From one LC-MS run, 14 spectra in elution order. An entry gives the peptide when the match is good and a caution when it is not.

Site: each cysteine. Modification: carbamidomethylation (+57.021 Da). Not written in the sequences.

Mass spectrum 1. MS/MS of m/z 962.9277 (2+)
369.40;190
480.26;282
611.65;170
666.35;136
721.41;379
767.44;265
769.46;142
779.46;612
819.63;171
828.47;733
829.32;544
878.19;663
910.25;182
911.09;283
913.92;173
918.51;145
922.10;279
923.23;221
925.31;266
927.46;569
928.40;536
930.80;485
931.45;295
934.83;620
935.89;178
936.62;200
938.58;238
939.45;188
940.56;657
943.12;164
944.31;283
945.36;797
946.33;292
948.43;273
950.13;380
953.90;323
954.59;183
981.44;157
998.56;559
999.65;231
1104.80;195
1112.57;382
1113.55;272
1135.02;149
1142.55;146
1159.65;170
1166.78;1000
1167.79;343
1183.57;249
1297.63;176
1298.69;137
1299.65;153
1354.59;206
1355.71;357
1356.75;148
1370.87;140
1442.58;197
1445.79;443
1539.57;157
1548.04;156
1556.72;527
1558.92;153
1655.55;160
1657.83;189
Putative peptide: AVVVNSGN(deam)ANACTGETGM(ox)R, 50%; AVVVN(deam)SGNANACTGETGM(ox)R, 40%
Same sequence; the site is what is uncertain.
Protein's organism: Eubacterium limosum; Neutral mass: 1923.841 Da
Assigned peaks (first sequence):
ion	m/z
b4+	369.40
y4+	480.26
y6+	666.35
y7+	767.44
y16-H2O++	819.63
y16++	828.47
y17++	878.19
y18-H2O++	918.51
y8+	927.46
p-H2O++	953.90
y9-NH3+	981.44
y9+	998.56
y9+ 13C	999.65
y10+	1112.57
y10+ 13C	1113.55
y11+	1183.57
b14-NH3+	1299.65
y13+	1355.71
y13+ 13C	1356.75
y14+	1442.58
b15+	1445.79
y15+	1556.72

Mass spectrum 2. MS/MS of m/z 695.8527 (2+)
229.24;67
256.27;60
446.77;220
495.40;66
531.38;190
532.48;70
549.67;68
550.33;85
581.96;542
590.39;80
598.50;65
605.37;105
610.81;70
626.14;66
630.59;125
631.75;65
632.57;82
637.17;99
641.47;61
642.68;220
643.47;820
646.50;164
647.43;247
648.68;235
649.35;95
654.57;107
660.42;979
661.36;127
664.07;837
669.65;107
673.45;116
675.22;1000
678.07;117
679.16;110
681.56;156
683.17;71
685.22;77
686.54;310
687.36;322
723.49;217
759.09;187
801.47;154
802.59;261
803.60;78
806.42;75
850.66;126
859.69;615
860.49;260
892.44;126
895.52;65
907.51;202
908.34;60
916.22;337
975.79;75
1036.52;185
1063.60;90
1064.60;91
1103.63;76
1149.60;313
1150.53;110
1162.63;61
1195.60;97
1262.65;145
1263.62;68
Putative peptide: KILETCN(deam)EIGGR, 90%
Formula: C57H99N17O21S; Calculated mass: 1389.6922 Da; Protein's organism: Eubacterium limosum; Neutral mass: 1389.691 Da; Residues whose order the peaks leave open: I9-R12
Assigned peaks:
ion	m/z
b8++	495.40
y5+	531.38
y5+ 13C	532.48
y6+	646.50
p-H2O++	686.54
y7+	806.42
b7+	860.49
y8+	907.51
y8+ 13C	908.34
y9+	1036.52
y10+	1149.60
y10+ 13C	1150.53
y11+	1262.65
y11+ 13C	1263.62

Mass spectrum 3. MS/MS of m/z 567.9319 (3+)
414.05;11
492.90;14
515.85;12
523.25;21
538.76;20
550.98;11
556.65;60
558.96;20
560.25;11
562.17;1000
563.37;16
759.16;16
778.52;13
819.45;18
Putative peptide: APN(deam)GELNEGTAEEIEK, 50%; something else, 50%
Neutral mass: 1700.774 Da
Assigned peaks:
ion	m/z
p-H2O+++	562.17

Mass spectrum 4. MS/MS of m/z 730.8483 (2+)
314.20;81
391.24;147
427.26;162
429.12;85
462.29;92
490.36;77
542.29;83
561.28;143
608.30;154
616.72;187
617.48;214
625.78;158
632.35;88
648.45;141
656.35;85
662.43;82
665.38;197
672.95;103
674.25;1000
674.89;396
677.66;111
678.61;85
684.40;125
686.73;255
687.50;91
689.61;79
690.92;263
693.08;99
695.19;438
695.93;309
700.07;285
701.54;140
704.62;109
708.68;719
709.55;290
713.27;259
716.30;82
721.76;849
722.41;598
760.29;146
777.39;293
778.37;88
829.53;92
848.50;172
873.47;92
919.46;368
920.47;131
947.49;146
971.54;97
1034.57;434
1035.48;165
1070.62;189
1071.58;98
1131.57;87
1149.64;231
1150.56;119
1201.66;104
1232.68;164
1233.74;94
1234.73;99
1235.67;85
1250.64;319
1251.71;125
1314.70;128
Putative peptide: LPTN(deam)DAAECEVIK, 98%
Formula: C61H101N15O24S; Calculated mass: 1459.6865 Da; Protein's organism: Eubacterium limosum; Neutral mass: 1459.682 Da; Residues whose order the peaks leave open: C9-V11
Assigned peaks:
ion	m/z
b4+	427.26
b5+	542.29
y5+	648.45
a7+	656.35
y12++	674.25
b7+	684.40
p-H2O++	721.76
y6+	777.39
y6+ 13C	778.37
y7+	848.50
y8+	919.46
y8+ 13C	920.47
y9+	1034.57
y9+ 13C	1035.48
y10-H2O+	1131.57
y10+	1149.64
y10+ 13C	1150.56
b11+	1201.66
y11+	1250.64
y11+ 13C	1251.71
b12+	1314.70

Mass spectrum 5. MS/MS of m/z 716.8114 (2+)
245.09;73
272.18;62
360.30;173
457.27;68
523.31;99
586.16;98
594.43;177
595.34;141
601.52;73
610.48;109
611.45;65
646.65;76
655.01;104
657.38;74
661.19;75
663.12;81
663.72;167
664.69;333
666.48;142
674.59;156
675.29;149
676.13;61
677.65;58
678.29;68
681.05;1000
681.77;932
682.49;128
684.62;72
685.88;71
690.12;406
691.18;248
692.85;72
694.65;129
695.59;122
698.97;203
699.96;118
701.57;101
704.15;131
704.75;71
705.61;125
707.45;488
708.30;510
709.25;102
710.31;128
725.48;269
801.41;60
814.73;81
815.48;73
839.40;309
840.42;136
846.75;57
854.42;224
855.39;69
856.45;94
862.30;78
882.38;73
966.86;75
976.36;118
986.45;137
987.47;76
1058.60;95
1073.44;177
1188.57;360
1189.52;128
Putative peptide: MIDSFNN(deam)SYGQR, 80%; MIDSFN(deam)NSYGQR, 15%
Same sequence; the site is what is uncertain.
Protein's organism: Eubacterium limosum; Neutral mass: 1431.608 Da
Assigned peaks (first sequence):
ion	m/z
b2+	245.09
y3+ or b3+	360.30
y4+	523.31
b5+	594.43
y5+	610.48
p-H2O++	707.45
y6+	725.48
y7+	839.40
y7+ 13C	840.42
a8+	882.38
y8+	986.45
y8+ 13C	987.47
y9+ or b9+	1073.44
y10+	1188.57
y10+ 13C	1189.52

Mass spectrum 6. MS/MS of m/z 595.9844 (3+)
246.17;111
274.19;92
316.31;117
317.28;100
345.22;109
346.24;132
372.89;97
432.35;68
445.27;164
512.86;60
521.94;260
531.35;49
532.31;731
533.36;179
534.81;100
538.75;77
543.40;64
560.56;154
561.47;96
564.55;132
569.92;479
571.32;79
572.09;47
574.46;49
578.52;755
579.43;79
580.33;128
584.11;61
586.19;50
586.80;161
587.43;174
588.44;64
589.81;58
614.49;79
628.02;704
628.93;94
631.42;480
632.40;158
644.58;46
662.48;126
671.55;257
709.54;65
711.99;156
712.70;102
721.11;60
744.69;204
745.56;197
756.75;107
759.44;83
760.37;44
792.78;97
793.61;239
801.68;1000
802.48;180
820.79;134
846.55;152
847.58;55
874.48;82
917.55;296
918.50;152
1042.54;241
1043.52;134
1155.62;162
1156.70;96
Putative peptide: AILFN(deam)HESEIVSVAQK, 80%; something else, 20%
Neutral mass: 1784.931 Da
Assigned peaks:
ion	m/z
y6++	316.31
y3+	346.24
y7++	372.89
y4+	445.27
b9-H2O++	512.86
b9++	521.94
y5+	532.31
y5+ 13C	533.36
y14+++	534.81
b5-NH3+	543.40
b10++	578.52
b11++	628.02
y6+	631.42
y6+ 13C	632.40
b12-H2O++ or y12-H2O++	662.48
y12++ or b12++	671.55
b13-H2O++	711.99
b13++	721.11
b14++	756.75
y14++	801.68
b15++	820.79
b9+	1042.54
b9+ 13C	1043.52
b10+	1155.62
b10+ 13C	1156.70

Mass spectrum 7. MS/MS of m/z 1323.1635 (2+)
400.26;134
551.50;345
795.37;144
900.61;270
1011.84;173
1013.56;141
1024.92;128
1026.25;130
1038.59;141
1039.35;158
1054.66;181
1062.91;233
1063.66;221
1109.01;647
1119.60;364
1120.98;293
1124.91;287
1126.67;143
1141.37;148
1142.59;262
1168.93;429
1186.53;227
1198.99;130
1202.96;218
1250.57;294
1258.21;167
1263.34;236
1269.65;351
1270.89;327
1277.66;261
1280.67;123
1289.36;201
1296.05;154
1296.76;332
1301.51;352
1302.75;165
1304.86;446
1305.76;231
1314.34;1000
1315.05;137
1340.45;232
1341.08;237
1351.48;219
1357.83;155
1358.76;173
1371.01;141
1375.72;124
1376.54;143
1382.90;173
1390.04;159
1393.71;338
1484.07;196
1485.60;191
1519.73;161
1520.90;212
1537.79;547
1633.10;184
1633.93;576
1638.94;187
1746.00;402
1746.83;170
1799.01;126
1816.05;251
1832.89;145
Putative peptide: KYDITNLYNHLQQIAYDNYVR via the M+1 peak, 98%
Formula: C120H178N32O36; Calculated mass: 2643.3082 Da; Neutral mass: 2644.312 Da (M+1 peak); Residues whose order the peaks leave open: K1-D3, I4-Y8, Y16-D17, N18-R21
Assigned peaks:
ion	m/z
y4+	551.50
y7+	900.61
b8+	1011.84
y8+	1013.56
y18++	1119.60
y10+	1269.65
b11-H2O+	1357.83
b11-NH3+	1358.76
b11+	1375.72
y11+	1382.90
y12+	1519.73
y13+	1633.93
b15-NH3+	1799.01
b15+	1816.05

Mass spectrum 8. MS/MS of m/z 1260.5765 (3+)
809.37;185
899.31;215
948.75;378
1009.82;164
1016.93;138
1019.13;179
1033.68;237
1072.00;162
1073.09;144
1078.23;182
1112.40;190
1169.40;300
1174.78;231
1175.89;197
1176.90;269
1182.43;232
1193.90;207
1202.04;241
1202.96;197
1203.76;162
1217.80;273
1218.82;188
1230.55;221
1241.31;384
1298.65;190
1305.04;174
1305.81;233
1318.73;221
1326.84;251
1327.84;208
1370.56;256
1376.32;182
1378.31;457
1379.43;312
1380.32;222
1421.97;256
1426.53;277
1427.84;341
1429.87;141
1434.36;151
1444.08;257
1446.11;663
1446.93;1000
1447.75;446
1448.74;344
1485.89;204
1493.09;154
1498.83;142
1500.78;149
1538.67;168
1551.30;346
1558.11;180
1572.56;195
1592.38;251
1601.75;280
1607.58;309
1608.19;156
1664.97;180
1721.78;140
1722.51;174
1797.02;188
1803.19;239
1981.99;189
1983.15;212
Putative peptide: TSEFLWQEGHTLHETPEEAQEETMQMLNIYR via the M+2 peak, 50%; TSEFLWQEGHTLHETPEEAQ(deam)EETMQMLNIYR via the M+1 peak, 10%; TSEFLWQ(deam)EGHTLHETPEEAQEETMQMLNIYR via the M+1 peak, 10%; something else, 30%
Either deamidation, or the instrument picked a heavier isotope.
Neutral mass: 3778.708 Da (M+2 peak)
Assigned peaks (first sequence):
ion	m/z
y6+	809.37
b15++	899.31
b27+++	1072.00
b19++	1112.40
y9+	1169.40
b30+++	1202.04
y10+	1298.65
b22++	1305.04
y11+	1427.84
b12+	1429.87
y24++	1444.08
y25-H2O++	1498.83
y12-NH3+ or a13+	1538.67
b27++	1607.58
b15+	1797.02
y16+	1981.99
y16+ 13C	1983.15

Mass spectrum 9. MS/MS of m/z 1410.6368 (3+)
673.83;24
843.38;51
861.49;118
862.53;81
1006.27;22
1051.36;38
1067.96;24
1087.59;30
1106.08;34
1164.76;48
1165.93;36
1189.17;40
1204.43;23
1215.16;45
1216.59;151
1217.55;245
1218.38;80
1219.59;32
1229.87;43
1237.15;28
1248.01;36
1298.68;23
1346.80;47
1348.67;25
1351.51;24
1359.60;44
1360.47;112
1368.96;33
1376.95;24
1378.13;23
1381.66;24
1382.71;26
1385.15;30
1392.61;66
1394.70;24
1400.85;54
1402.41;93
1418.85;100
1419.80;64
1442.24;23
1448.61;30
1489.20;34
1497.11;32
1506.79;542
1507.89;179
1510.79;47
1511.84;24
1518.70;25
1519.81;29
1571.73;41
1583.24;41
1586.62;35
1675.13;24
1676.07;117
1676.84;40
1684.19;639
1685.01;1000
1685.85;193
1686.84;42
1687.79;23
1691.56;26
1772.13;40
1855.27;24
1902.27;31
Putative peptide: DVVGDDFIPEEPPVFN(deam)EPEPVSQTAATEPTPAEEEDDSK via the M+2 peak, 65%; DVVGDDFIPEEPPVFNEPEPVSQTAATEPTPAEEEDDSK via the M+3 peak, 25%; something else, 10%
Either deamidation, or the instrument picked a heavier isotope.
Protein's organism: Eubacterium limosum; Neutral mass: 4228.889 Da (M+2 peak)
Assigned peaks (first sequence):
ion	m/z
b8-H2O+	843.38
b8+	861.49
b8+ 13C	862.53
b10+	1087.59
y22++	1164.76
b11+	1216.59
y11+	1217.55
y11+ 13C	1218.38
y25++	1360.47
b13-H2O+	1392.61
y14+	1518.70
y14+ 13C	1519.81
y31++	1684.19

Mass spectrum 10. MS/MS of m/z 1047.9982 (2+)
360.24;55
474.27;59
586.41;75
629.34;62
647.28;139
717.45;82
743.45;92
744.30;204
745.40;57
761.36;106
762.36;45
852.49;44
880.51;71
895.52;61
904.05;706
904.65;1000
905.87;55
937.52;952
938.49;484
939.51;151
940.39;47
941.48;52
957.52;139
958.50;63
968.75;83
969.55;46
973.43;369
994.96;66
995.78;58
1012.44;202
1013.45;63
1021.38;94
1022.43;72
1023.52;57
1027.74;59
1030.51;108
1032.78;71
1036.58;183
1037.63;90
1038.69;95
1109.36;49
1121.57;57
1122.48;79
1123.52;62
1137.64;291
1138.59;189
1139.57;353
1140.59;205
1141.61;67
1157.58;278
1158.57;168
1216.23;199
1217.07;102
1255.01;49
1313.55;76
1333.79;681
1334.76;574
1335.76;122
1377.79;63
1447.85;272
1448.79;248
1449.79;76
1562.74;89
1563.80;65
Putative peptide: TGEPFDNPVTVGYMYYLK via the M+1 peak, 99%
Formula: C98H140N20O29S; Calculated mass: 2092.9816 Da; Protein's organism: Eubacterium limosum; Neutral mass: 2093.982 Da (M+1 peak); Residues whose order the peaks leave open: T1-G2, P4-F5, P8-V9, Y15-K18
Assigned peaks:
ion	m/z
y4+	586.41
b6-H2O+	629.34
b6+	647.28
y5+	717.45
b7-H2O+	743.45
b7-NH3+	744.30
b7-NH3+ 13C	745.40
b7+	761.36
b7+ 13C	762.36
y6+	880.51
y15++	904.05
y7+	937.52
y7+ 13C	938.49
b9+	957.52
b9+ 13C	958.50
y16++	968.75
a10+	1030.51
y8+	1036.58
y8+ 13C	1037.63
p-H2O++	1038.69
y9+	1137.64
y9+ 13C	1138.59
b11-H2O+	1139.57
b11+	1157.58
b11+ 13C	1158.57
y11+	1333.79
y11+ 13C	1334.76
b13+	1377.79
y12+	1447.85
y12+ 13C	1448.79
y13+	1562.74
y13+ 13C	1563.80

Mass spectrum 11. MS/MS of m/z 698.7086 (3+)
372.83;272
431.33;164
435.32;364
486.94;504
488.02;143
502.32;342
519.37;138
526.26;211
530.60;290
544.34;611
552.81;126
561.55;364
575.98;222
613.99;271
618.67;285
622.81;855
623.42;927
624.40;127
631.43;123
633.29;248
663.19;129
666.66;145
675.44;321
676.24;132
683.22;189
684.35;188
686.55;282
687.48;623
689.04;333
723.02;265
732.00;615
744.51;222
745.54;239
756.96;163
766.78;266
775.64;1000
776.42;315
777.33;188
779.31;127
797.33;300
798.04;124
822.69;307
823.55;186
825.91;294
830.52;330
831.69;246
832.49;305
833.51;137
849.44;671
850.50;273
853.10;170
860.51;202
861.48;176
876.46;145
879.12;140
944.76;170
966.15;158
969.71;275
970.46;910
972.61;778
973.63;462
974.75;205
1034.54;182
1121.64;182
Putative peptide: TSEIISAFGQSPMPLVFIR via the M+1 peak, 90%
Formula: C96H153N23O27S; Calculated mass: 2092.1027 Da; Protein's organism: Eubacterium limosum; Neutral mass: 2093.104 Da (M+1 peak); Residues whose order the peaks leave open: T1-I4, A7-F8, G9-Q10, P12-M13, P14-V16, F17-R19
Assigned peaks:
ion	m/z
y6++	372.83
b4+	431.33
y3+	435.32
y8++	486.94
b5-H2O+	526.26
y9++	530.60
b5+	544.34
b11++	561.55
y11++	622.81
b6+	631.43
b13++	675.44
y13++	732.00
y6+	744.51
y14++	775.64
b8+	849.44
b8+ 13C	850.50
y8+	972.61
y8+ 13C	973.63
b10+	1034.54
b11+	1121.64

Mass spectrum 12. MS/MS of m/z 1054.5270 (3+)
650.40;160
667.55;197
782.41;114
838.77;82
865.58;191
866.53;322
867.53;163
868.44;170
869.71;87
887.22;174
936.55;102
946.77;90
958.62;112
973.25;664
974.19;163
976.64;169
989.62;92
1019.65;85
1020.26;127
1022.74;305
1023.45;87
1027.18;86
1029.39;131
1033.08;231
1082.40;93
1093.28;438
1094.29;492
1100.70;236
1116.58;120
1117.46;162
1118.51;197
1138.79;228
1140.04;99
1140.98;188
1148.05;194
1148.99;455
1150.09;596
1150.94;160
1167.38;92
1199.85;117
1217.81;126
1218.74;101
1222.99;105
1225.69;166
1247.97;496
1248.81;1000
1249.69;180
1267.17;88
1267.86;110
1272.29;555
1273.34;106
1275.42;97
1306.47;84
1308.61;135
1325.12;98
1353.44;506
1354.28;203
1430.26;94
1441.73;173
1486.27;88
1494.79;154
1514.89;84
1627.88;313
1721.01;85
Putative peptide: IETLPIPVIAAVN(deam)GFALGGGCELSMSCDIR, 80%; something else, 20%
Neutral mass: 3160.559 Da
Assigned peaks:
ion	m/z
y5+	650.40
b6+	667.55
y7+	868.44
y16++	887.22
b20++	946.77
b9-H2O+	958.62
y18++	973.25
b9+	976.64
y19++	1022.74
b22-H2O++	1082.40
y21++	1093.28
b11-H2O+	1100.70
b23-H2O++	1138.79
b23++	1148.05
y22++	1150.09
y23++ or b12-H2O+	1199.85
b12+	1217.81
b12+ 13C	1218.74
b25-H2O++ or y24++	1247.97
y26++	1353.44
y13+	1441.73
b17+	1721.01

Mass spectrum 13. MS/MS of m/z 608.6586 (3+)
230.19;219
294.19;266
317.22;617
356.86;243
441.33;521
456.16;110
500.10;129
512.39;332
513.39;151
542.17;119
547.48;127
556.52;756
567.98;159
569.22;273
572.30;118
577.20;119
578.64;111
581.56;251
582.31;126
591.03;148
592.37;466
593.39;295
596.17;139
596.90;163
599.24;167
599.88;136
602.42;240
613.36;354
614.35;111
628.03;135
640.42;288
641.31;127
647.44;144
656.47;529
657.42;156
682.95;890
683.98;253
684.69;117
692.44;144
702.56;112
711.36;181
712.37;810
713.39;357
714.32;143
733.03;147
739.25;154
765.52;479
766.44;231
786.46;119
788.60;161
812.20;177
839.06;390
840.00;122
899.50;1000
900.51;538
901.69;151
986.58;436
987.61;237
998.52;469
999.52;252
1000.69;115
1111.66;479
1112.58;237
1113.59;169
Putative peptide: IGGDILAAGDDLVTAFFK via the M+1 peak, 99%
Formula: C84H131N19O26; Calculated mass: 1821.9513 Da; Neutral mass: 1822.954 Da (M+1 peak); Residues whose order the peaks leave open: I1-I5, G9-D11
Assigned peaks:
ion	m/z
y2+	294.19
y6++	356.86
y3+	441.33
b11++	500.10
y4+	512.39
y4+ 13C	513.39
b12-H2O++	547.48
b12++	556.52
y11++	592.37
b13-H2O++	596.90
p-H2O+++	602.42
y5+	613.36
y5+ 13C	614.35
y12++	628.03
b7+	640.42
b7+ 13C	641.31
b14-H2O++	647.44
b14++	656.47
b15-H2O++	682.95
y13++	684.69
b8+	711.36
y6+	712.37
y6+ 13C	713.39
b16++	765.52
b17++	839.06
b11+	998.52
b11+ 13C	999.52
b12+	1111.66

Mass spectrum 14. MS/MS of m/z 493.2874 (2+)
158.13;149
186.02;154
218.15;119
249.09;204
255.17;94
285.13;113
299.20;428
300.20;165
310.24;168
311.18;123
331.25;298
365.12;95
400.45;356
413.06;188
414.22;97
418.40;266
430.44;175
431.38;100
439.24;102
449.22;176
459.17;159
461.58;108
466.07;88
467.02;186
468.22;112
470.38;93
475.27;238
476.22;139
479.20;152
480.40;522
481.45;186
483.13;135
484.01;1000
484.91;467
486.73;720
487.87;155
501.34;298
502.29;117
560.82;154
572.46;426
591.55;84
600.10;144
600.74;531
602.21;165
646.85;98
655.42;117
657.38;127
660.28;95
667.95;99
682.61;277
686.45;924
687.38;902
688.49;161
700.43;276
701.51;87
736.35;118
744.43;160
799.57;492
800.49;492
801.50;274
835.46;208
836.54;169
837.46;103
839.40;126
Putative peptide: NALN(deam)AAVLAK, 70%; N(deam)ALNAAVLAK, 25%
Same sequence; the site is what is uncertain.
Protein's organism: Eubacterium limosum; Neutral mass: 984.560 Da
Assigned peaks (first sequence):
ion	m/z
a2+	158.13
b2+	186.02
y2+	218.15
b3+	299.20
y3+	331.25
b4+	414.22
y4+	430.44
p-H2O++	484.01
y5+	501.34
y5+ 13C	502.29
y6+	572.46
b7+	655.42
y7+	687.38
y7+ 13C	688.49
y8+	800.49
y8+ 13C	801.50
b9+	839.40

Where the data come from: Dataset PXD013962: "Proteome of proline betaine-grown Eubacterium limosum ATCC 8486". Species of origin: Eubacterium limosum. Sample conditions: strain: ATCC 8486; material: cells; medium: defined medium with 50 mM proline betaine; treatment: growth substrate proline betaine. The digesting enzyme was trypsin. MS/MS acquired on Orbitrap Fusion. Low-resolution MS/MS; allow 0.5 m/z on fragment masses.